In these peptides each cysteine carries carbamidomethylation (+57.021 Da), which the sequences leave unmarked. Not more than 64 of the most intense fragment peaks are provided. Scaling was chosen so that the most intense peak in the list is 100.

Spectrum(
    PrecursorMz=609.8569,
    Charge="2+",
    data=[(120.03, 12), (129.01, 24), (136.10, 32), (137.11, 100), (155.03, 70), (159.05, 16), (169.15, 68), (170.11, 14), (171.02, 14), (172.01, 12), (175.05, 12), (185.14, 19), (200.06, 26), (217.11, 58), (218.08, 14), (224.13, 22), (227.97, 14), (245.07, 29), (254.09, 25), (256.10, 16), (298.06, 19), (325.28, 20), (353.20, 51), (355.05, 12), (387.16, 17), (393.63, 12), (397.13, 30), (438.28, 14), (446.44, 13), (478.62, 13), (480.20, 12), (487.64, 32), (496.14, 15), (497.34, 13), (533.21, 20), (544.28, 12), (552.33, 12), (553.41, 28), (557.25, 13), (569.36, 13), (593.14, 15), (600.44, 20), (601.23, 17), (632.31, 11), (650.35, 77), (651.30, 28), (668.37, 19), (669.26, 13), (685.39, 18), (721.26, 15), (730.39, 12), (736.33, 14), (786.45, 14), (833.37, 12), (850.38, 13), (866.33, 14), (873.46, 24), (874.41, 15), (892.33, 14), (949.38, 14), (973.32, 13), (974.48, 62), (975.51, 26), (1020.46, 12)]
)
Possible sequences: {"LMTSK[Label:13C(6)15N(2)]PAEVVK[Label:13C(6)15N(2)]": "high, 99%"}
Elemental formula: C41[13C]12H95N9[15N]4O16S
Monoisotopic mass: 1217.7024 Da
Mass error: -2.6 ppm
Intensity explained: 46%
Cleavages seen: 7 of 10
Peak labels:
137.11 y1-18
155.03 y1
217.11 a2
245.07 b2
254.09 y2
353.20 y3
487.64 y9^2
553.41 y10^2 or y5
569.36 b5
632.31 y6-18
650.35 y6
651.30 y6 iso1
786.45 y7
866.33 b8
873.46 y8
874.41 y8 iso1
974.48 y9
975.51 y9 iso1

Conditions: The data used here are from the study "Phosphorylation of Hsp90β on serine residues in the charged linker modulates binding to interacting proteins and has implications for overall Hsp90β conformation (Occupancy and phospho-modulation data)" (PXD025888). The sample derives from Homo sapiens. MS/MS acquired on Orbitrap Fusion. Low-resolution MS/MS; allow 0.5 m/z on fragment masses.